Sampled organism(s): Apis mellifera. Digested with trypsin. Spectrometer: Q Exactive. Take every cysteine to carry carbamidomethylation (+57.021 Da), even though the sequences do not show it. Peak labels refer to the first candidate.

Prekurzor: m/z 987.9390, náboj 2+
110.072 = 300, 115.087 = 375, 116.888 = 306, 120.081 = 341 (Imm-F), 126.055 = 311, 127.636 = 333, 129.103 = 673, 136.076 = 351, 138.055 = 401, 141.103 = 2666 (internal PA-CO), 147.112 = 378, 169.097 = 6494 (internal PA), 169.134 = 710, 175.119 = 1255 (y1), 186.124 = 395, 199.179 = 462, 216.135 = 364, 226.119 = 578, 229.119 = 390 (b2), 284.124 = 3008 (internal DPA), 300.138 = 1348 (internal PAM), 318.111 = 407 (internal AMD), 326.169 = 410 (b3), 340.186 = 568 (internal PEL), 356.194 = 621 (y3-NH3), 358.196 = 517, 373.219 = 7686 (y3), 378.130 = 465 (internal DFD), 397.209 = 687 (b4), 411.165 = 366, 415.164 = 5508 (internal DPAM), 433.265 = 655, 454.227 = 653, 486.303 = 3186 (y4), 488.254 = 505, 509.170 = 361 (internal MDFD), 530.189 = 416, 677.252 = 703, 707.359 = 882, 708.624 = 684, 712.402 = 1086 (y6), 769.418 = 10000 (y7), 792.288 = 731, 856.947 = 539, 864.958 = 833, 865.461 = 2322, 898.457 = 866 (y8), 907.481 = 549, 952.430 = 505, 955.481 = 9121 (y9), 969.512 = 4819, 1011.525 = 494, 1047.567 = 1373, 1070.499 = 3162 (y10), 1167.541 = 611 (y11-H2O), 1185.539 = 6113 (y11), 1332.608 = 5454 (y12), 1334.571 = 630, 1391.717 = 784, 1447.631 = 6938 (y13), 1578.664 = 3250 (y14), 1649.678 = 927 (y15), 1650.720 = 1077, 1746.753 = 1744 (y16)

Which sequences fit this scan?
1. IDPAMDFDDGEGPELPTR (0.99)

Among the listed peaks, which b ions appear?
b2, b3 and b4.

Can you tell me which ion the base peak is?
The m/z 769.418 peak is y7, meaning the last 7 residues (GPELPTR), charge 1+.

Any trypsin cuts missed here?
There are none.

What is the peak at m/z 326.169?
m/z 326.169 is identified as b3, representing the first 3 residues (IDP), charge 1+.